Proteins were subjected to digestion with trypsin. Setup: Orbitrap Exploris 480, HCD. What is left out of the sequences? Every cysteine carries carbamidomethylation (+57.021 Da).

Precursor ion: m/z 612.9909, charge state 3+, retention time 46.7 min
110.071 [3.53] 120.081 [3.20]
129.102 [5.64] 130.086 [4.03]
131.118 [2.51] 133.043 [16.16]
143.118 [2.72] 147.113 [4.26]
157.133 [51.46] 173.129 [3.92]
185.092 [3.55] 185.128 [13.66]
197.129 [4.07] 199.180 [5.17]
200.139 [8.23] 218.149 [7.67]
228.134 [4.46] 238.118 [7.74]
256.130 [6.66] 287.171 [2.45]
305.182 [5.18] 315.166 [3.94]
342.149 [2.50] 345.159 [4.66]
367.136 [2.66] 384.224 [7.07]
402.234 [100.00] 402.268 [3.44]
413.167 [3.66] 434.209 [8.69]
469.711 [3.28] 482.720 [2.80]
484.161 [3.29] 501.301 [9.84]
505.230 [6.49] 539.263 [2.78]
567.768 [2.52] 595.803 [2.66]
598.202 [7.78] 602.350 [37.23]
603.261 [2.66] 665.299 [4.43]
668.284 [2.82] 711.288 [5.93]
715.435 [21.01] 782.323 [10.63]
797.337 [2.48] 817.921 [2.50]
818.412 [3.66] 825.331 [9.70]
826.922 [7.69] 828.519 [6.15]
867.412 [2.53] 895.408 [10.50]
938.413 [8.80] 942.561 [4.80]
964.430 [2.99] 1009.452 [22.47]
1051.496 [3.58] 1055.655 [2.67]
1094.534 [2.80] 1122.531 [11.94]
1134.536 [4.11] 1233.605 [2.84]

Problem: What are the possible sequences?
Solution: ALCADHNINLLTVPSAK, probability 99%

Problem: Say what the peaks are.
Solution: 147.11 y_1, 218.15 y_2, 305.18 y_3, 402.23 y_4, 501.30 y_5, 602.35 y_6, 715.44 y_7, 828.52 y_8, 942.56 y_9, 1055.66 y_10, 826.92 y_15^2, 185.13 b_2, 345.16 b_3, 668.28 b_6, 782.32 b_7, 895.41 b_8, 1009.45 b_9, 505.23 b_9^2, 1122.53 b_10, 129.10 y_1-H2O, 130.09 y_1-NH3, 200.14 y_2-H2O, 287.17 y_3-H2O, 384.22 y_4-H2O, 817.92 y_15-H2O^2, 818.41 y_15-NH3^2, 157.13 a_2, 867.41 a_8, 1094.53 a_10, 185.09 internal-PS, 197.13 internal-VP, 228.13 internal-NI, 238.12 internal-PSA-H2O, 256.13 internal-PSA, 367.14 internal-DHN, 484.16 internal-CADH, 110.07 immonium H, 133.04 immonium C(cam)

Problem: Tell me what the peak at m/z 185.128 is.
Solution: m/z 185.128 represents b_2, namely the first 2 residues (AL), charge 1+.

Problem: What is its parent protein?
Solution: 40S ribosomal protein S12 (HID58_065004, A0ABQ7ZBJ2, Brassica napus), residues 397 to 413; number of other genes with the same peptide: 22.

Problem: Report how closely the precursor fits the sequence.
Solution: The theoretical m/z is 612.9927, which gives an error of -3.0 ppm.